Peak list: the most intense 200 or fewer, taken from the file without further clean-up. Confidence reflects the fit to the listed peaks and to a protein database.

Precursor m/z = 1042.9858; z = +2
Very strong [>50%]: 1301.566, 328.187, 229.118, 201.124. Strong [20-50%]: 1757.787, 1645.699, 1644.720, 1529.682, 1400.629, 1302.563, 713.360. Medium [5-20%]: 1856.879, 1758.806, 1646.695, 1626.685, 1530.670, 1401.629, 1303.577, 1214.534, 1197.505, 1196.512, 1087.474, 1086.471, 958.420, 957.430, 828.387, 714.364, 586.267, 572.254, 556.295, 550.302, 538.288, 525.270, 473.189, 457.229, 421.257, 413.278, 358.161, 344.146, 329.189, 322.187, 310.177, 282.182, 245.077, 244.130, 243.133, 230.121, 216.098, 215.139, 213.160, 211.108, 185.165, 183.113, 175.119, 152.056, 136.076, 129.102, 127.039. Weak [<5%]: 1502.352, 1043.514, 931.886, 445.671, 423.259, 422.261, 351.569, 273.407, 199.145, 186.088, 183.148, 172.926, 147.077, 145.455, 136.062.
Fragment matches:
immonium Y: 136.076
y1: 175.119
int VI-CO: 185.165
int VV: 199.145
a2: 201.124
b2-H2O: 211.108
int VI: 213.160
int SQ: 216.098
b2: 229.118
b2 M+1: 230.121
int DE: 245.077
b3-H2O: 310.177
y2: 322.187
b3: 328.187
b3 M+1: 329.189
int DEV: 344.146
int IDE: 358.161
y3: 421.257
y3 M+1: 422.261
b4-H2O: 423.259
int VIDE: 457.229
b5-H2O: 538.288
y4: 550.302
b5: 556.295
y5: 713.360
y5 M+1: 714.364
y6: 828.387
y7: 957.430
y8: 1086.471
y8 M+1: 1087.474
y9-H2O: 1196.512
y9-NH3: 1197.505
y9: 1214.534
y10: 1301.566
y10 M+1: 1302.563
y10 M+2: 1303.577
y11: 1400.629
y11 M+1: 1401.629
y12: 1529.682
y13-H2O: 1626.685
y13: 1644.720
y14: 1757.787
y15: 1856.879
Peptide matches:
#1 EVVIDEVSQEEDYEVFR - almost certain
Modified residues: none | Precursor mass error: -0.7 ppm | Intensity explained: 79% | Bond coverage: 15 of 16 | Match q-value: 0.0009 | Order not fixed by the main ion series: E1-V2

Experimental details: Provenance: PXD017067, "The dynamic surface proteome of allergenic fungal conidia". Live conidia washed in ammonium bicarbonate, shaved with trypsin for 5 min, filtered and dried; secreted proteins purified by C4 SPE and digested. Nano-RSLC C18 reversed-phase, Q Exactive Plus/HF, positive mode, Top10 DDA with HCD. Sample conditions: strain: CEA10; material: resting conidia. Protease: trypsin.